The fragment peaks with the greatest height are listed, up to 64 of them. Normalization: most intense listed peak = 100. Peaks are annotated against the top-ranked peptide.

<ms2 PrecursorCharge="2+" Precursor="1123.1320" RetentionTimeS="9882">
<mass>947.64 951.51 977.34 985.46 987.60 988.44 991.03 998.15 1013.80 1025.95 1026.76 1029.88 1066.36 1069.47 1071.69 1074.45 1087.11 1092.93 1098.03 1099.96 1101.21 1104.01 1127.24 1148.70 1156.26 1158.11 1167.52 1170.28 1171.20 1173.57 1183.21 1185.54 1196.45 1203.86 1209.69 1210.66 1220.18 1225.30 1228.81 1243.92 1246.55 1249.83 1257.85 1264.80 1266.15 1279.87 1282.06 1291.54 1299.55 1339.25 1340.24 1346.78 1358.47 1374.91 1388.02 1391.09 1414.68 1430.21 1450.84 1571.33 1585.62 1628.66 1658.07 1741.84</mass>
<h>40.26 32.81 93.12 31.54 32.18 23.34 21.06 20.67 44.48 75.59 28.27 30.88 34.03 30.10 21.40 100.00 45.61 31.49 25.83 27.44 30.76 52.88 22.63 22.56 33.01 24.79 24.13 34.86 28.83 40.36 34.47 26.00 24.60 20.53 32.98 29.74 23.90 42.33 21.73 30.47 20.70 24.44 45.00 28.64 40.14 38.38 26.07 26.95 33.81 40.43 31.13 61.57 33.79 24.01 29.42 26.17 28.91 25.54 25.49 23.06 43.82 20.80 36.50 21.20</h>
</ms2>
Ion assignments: y10 at 1346.78; b9 at 1069.47; b14 at 1628.66; b15 +L at 1741.84
Best match: (tmt)-DPQGNGTVAGFELLLQK(tmt), probability 65%
Observed mass: 2244.249 Da

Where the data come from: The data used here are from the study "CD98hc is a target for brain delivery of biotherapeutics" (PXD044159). Species of origin: Homo sapiens. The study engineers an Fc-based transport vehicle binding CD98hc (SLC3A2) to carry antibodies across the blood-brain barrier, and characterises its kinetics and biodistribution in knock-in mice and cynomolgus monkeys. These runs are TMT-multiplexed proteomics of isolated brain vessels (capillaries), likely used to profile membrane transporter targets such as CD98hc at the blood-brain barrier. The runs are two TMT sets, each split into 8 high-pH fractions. Peptides were produced with trypsin as the protease. Acquisition details: instrument Orbitrap Fusion, fragmentation CID. Fragment masses are of low resolution, good to about 0.5 m/z.